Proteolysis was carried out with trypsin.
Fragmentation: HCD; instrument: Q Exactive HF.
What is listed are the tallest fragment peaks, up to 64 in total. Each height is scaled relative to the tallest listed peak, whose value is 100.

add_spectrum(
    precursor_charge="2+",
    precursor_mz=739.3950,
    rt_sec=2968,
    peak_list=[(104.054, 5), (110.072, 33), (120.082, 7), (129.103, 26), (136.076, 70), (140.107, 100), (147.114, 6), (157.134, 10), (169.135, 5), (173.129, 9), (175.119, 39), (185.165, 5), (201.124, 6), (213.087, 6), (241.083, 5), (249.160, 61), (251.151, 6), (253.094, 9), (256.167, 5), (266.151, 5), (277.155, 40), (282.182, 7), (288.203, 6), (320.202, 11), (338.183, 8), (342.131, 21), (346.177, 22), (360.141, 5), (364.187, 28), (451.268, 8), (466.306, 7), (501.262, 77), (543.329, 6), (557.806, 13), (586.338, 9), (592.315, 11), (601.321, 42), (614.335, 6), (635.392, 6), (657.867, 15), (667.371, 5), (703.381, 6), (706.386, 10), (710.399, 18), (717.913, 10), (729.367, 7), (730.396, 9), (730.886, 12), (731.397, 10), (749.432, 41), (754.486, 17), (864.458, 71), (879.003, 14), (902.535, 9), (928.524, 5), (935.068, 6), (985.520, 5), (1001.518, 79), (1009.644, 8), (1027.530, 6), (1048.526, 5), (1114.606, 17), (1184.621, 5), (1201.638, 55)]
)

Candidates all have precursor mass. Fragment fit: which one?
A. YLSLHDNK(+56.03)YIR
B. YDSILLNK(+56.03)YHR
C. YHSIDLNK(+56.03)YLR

Choice A, YLSLHDNK(+56.03)YIR. b and y ions matched to peaks: 18 for A, 2 for B and 8 for C.

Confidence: 0.90
Peak annotations: 175.119 (y1); 288.203 (y2); 451.268 (y3); 635.392 (y4); 749.432 (y5); 864.458 (y6); 1001.518 (y7); 501.262 (y7++); 1114.606 (y8); 557.806 (y8++); 1201.638 (y9); 601.321 (y9++); 657.867 (y10++); 277.155 (b2); 364.187 (b3); 614.335 (b5); 729.367 (b6); 1027.530 (b8); 1184.621 (y9-NH3); 592.315 (y9-H2O++); 346.177 (b3-H2O); 249.160 (a2); 586.338 (a5); 730.396 (p-H2O++); 730.886 (p-NH3++); 173.129 (internal LS-CO); 201.124 (internal LS); 251.151 (internal LH); 253.094 (internal HD); 338.183 (internal SLH); 110.072 (imm H); 136.076 (imm Y)